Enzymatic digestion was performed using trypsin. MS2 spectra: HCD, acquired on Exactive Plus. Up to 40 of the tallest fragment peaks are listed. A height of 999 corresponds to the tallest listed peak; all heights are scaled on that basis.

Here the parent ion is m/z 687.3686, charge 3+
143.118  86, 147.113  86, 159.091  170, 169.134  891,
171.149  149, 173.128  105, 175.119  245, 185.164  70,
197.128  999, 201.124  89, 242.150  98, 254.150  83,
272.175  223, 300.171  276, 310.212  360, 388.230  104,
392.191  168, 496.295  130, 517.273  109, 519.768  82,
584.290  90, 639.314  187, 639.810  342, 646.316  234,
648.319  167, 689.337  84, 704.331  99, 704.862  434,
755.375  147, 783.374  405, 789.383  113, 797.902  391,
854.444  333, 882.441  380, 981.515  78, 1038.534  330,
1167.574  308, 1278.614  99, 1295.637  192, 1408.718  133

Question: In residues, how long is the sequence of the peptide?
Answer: Residues: 19.

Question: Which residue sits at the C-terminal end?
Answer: It is arginine (R).

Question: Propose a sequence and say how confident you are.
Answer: {"GVPVIWLQEGVVHEEAAAR": 0.99}

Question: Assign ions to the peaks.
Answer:
ion	m/z
Imm-W	159.091
VP-CO internal	169.134
y1	175.119
VP internal	197.128
LQ internal	242.150
b3	254.150
IW-CO internal	272.175
IW internal	300.171
PVI internal	310.212
y4	388.230
y7++	392.191
PVIW internal	496.295
y5	517.273
y10++	519.768
y11++	584.290
y12-H2O++	639.314
y12-NH3++	639.810
y6	646.316
y12++	648.319
y13++	704.862
y7	783.374
y14-NH3++	789.383
y14++	797.902
y15++	854.444
y8	882.441
y9	981.515
y10	1038.534
y11	1167.574
y12-NH3	1278.614
y12	1295.637
y13	1408.718

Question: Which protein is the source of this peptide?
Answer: CoA-binding protein (Moth_2421, Q2RFT6), residues 87 to 105; the same sequence is also encoded elsewhere (other genes: 2).

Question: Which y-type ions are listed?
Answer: y1, y4, y5, y6, y7, y8, y9, y10, y11, y12, y13, y14 and y15.